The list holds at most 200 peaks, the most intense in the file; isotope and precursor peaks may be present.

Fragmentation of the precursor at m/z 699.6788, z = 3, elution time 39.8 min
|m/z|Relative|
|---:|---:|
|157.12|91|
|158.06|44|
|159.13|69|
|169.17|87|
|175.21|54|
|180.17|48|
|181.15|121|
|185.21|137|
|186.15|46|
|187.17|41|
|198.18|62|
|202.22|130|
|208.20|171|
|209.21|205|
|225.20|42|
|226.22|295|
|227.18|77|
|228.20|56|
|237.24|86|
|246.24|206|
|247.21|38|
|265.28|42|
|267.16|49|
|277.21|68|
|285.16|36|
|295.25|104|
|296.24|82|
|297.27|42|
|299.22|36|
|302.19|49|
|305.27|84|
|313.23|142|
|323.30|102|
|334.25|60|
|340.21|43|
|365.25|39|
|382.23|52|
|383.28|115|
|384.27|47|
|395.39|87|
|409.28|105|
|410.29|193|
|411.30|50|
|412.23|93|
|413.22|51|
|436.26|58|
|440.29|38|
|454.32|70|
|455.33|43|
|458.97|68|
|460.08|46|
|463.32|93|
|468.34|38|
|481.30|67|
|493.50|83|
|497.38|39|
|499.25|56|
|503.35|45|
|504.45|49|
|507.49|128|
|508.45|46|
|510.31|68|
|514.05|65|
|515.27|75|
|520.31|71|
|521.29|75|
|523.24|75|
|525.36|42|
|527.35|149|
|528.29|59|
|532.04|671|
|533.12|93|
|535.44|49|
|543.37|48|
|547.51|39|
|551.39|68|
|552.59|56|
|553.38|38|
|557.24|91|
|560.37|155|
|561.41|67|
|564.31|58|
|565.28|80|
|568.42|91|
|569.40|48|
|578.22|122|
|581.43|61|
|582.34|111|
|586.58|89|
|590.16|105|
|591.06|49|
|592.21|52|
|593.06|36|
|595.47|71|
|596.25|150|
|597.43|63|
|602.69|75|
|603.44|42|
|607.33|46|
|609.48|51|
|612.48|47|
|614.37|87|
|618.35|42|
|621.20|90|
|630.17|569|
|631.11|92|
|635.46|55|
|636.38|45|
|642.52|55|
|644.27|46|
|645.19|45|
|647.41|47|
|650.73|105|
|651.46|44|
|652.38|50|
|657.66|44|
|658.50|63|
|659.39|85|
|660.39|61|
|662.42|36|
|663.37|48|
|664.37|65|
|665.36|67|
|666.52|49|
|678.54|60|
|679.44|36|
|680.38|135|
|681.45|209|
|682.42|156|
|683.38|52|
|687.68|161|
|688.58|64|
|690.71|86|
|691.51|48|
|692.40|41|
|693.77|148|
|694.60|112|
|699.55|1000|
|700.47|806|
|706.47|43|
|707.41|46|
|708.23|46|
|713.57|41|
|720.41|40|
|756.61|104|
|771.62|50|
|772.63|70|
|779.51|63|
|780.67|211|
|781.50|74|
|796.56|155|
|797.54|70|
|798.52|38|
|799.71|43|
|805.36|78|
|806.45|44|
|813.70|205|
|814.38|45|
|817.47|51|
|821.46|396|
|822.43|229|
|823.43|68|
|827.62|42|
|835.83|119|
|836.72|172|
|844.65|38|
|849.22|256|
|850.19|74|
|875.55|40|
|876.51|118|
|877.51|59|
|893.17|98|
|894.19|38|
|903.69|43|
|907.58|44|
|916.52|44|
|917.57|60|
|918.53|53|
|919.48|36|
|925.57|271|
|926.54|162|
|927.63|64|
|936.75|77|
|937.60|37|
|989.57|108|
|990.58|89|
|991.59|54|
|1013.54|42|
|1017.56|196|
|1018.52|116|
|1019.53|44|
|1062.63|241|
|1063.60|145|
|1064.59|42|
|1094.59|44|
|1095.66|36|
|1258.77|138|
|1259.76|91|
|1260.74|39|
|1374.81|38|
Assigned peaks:
- 246.24: y2
- 383.28: y3
- 454.32: y4
- 568.42: y5
- 681.45: y6
- 796.56: y7
- 925.57: y8
- 1062.63: y9
- 532.04: y9 2+
- 581.43: y10 2+
- 1258.77: y11
- 630.17: y11 2+
- 687.68: y12 2+
- 780.67: y13 2+
- 844.65: y14 2+
- 893.17: y15 2+
- 936.75: y16 2+
- 226.22: b2
- 313.23: b3
- 410.29: b4
- 551.39: y5-NH3
- 779.51: y7-NH3
- 907.58: y8-H2O
- 208.20: b2-H2O
- 209.21: b2-NH3
- 295.25: b3-H2O
- 520.31: b5-H2O
- 521.29: b5-NH3
- 707.41: b6-NH3
- 821.46: b7-H2O
- 1017.56: b9-H2O
- 813.70: b14-H2O 2+
- 849.22: b15-H2O 2+
- 198.18: a2
- 159.13: immonium W
- 411.30: b4 M+1
- 797.54: y7 M+1
- 1018.52: b9-H2O M+1
- 1063.60: y9 M+1
- 1259.76: y11 M+1
Peptide candidates:
  QPSPQWDPVHEDINAHVK | 99%
PTMs: none
Elemental formula: C93H137N27O29
Explained intensity: 34%
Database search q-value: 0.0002
Source protein: Uncharacterized protein (Tb08.26A17.130, Q57XF5)
Order taken from the database: Q1-P2, V17-K18

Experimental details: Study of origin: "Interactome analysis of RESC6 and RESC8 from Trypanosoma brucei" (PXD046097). Organism(s): Trypanosoma brucei. Sample conditions: strain: procyclic form 29-13; material: mitochondrial extract; extract: streptavidin pulldown of biotinylated proteins; genotype: RESC8-TurboID, RESC14 RNAi. Protein digestion was performed with trypsin. Peptides were fragmented with HCD and the spectra were recorded on Orbitrap Fusion Lumos. Fragment m/z values are accurate only to about 0.5.